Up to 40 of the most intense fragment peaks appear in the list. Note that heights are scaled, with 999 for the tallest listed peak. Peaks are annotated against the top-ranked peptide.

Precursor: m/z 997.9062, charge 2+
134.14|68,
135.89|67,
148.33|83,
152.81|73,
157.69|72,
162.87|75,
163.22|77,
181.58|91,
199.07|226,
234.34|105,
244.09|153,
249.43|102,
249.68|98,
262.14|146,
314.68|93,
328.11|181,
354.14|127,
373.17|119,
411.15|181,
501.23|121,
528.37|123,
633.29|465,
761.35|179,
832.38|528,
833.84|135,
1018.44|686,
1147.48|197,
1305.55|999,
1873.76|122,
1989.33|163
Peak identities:
1305.55 → y12
1018.44 → y9
832.38 → y7
633.29 → y5
199.07 → b2-H2O
1147.48 → y10
328.11 → b3-H2O
761.35 → y6
244.09 → internal NE
262.14 → y2
501.23 → y4-NH3
373.17 → y3-NH3
Candidate: ESETNEGTEGEAQDQQDK
Est. probability: 0.90
Other contenders: nothing close
Calculated mass: 1993.7985 Da | Intensity explained: 68% | Bond coverage: 7 of 17 | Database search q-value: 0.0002 | From protein: Zinc finger protein on ecdysone puffs isoform X1 (LOC113494806, A0A7E5VLA1) | Location: 155-172 | Species: Trichoplusia ni

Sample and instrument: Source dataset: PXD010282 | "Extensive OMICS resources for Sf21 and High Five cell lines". The study's record names Spodoptera frugiperda and Trichoplusia ni. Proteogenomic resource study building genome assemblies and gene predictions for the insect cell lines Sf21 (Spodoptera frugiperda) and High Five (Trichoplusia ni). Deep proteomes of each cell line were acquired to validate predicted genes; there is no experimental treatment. Recorded for this sample: strain: High Five; material: cells; extract: tryptic peptides, high pH reversed-phase prefractionated; method: MaxQuant Andromeda peak list, HCD FTMS. For digestion, trypsin was used. Charge deconvolution was applied to those fragments whose charge was readable.